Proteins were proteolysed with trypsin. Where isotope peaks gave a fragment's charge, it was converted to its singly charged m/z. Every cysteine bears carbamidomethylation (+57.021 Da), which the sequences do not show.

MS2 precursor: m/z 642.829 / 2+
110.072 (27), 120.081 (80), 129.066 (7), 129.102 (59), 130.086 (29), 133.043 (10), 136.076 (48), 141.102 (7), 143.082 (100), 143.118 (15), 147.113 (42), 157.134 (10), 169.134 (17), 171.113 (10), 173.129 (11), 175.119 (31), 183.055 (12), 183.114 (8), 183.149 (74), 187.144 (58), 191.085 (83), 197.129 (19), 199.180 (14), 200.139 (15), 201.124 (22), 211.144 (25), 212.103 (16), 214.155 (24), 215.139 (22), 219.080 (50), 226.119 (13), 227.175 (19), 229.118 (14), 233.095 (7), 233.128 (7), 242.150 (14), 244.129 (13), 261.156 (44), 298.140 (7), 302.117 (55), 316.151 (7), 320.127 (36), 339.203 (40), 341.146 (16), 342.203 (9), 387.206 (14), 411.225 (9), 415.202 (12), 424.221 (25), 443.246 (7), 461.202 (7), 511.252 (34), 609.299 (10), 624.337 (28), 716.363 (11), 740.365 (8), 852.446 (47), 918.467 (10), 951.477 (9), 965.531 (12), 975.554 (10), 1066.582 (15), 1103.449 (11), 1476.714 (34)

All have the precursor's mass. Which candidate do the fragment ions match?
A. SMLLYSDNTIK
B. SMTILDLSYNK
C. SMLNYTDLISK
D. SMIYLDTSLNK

Choice B (SMTILDLSYNK).

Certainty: 0.99
Annotated peaks: a2 191.085 | y1-H2O 129.102 | b3-H2O 302.117 | b2 219.080 | imm(Y) 136.076 | y7 852.446 | y2 261.156 | y1 147.113 | b3 320.127 | y4 511.252 | y1-NH3 130.086 | y5 624.337 | y3 424.221 | y9 1066.582 | y2-NH3 244.129 | y8 965.531 | b4-H2O 415.202 | internal-ILD 342.203 | internal-DLS-H2O 298.140 | internal-DLS 316.151